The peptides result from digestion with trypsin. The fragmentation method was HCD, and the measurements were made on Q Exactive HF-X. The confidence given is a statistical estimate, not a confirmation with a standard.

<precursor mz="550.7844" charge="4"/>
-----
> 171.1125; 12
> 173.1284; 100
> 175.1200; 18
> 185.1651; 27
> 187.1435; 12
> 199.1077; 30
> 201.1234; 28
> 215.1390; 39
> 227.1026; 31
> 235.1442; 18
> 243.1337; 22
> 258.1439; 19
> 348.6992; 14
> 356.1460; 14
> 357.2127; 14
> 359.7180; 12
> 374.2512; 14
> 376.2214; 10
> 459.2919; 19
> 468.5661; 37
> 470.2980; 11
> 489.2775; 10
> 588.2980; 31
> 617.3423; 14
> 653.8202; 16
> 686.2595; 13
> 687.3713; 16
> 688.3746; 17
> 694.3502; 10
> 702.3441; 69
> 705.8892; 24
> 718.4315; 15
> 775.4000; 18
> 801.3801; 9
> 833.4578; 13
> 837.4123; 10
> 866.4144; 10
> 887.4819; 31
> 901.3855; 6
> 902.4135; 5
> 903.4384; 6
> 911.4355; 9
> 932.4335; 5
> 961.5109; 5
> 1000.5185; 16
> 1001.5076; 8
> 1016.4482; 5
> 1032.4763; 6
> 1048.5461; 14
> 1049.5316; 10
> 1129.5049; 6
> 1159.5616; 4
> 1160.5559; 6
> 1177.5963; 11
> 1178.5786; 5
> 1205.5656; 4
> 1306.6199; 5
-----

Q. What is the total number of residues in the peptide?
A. 19 amino acid residues.

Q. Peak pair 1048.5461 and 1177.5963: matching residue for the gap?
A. The interval measures 129.0502 and matches glutamate (E), residue mass 129.0426.

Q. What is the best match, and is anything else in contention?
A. LEKVEPTPEESQDMKALQK [99%]

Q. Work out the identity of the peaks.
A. a2 at 215.1390; b2 at 243.1337; y2-NH3 at 258.1439; b6^2 at 348.6992; internal PEE at 356.1460; internal EKV at 357.2127; y6^2 at 359.7180; y4 at 459.2919; y12^3 at 468.5661; b4 at 470.2980; y11^2 at 653.8202; internal PEESQD at 686.2595; y12^2 at 702.3441; y6 at 718.4315; y7 at 833.4578; y8 at 961.5109; y9 at 1048.5461; y10-NH3 at 1160.5559; y10 at 1177.5963; y11 at 1306.6199

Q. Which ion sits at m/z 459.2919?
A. m/z 459.2919: y4, the last 4 residues (ALQK), charge 1+.

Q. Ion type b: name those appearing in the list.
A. b2, b4 and b6.